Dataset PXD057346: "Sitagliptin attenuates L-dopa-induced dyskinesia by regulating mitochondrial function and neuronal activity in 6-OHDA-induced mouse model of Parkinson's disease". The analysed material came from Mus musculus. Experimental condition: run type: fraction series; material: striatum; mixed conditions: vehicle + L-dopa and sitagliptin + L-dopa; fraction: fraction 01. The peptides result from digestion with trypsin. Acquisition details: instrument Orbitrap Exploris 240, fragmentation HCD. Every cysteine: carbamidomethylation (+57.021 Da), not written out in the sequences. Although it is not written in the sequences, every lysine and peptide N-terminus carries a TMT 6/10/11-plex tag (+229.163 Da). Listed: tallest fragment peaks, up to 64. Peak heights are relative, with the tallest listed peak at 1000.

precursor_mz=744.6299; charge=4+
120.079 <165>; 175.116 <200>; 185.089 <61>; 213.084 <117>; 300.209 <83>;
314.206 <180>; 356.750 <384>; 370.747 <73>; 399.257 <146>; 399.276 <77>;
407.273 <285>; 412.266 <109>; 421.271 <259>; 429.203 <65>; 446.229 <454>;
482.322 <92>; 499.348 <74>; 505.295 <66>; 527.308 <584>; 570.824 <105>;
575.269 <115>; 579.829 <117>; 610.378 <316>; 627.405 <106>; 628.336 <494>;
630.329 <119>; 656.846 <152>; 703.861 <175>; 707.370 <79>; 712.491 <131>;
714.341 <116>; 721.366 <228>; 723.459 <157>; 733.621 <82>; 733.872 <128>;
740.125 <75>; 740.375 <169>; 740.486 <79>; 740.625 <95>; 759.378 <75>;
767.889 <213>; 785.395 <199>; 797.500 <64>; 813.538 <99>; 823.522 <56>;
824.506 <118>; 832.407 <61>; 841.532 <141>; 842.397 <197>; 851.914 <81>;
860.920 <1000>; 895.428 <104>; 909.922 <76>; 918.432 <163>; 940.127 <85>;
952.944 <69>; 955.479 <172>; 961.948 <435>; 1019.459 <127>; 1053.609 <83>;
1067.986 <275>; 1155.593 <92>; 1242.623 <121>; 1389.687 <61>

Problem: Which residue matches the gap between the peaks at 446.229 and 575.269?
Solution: The match is glutamate (E): gap 129.040, residue mass 129.043.

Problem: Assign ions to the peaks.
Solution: {"y1 +R": 175.116, "y4 +PSS": 446.229, "y5 +E": 575.269, "y11++": 630.329, "y12++ +F": 703.861, "y13++ +Q": 767.889, "y14++ +E": 832.407, "y15++ +G": 860.920, "y16++ +N(+0.98)": 918.432, "y17++ +S": 961.948, "y18++ +D": 1019.459, "y19++ +P": 1067.986, "b2 +RL": 499.348, "b3 +Q": 627.405, "b3++": 314.206, "b4 +I": 740.486, "b4++": 370.747, "b5 +T": 841.532, "b5++": 421.271, "b7 +PD": 1053.609, "b7++": 527.308, "b8++ +S": 570.824, "b9++ +N(+0.98)": 628.336, "b10++ +G": 656.846, "b11++ +E": 721.366, "b12++ +Q": 785.395, "y4-NH3": 429.203, "y6-NH3": 714.341, "y7-NH3": 842.397, "y8-NH3": 955.479, "y10-NH3": 1155.593, "y11-NH3": 1242.623, "y12-NH3": 1389.687, "y13-NH3++": 759.378, "y15-H2O++": 851.914, "y16-NH3++": 909.922, "y17-H2O++": 952.944, "b2-NH3": 482.322, "b3-NH3": 610.378, "b4-NH3": 723.459, "b5-H2O": 823.522, "b5-NH3": 824.506, "b5-H2O++": 412.266, "a4": 712.491, "a5": 813.538, "precursor-H2O++++": 740.125, "precursor-NH3++++": 740.375, "internal PS": 185.089, "internal PD": 213.084, "imm F": 120.079, "precursor-NH3++++ isotope": 740.625}

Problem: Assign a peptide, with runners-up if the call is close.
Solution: RLQITPDSN(+0.98)GEQFSSLIQREPSSR
Match probability: 99%
Alternative assignments: none

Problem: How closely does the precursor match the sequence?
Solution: Theoretical m/z 744.6401; mass error -13.6 ppm.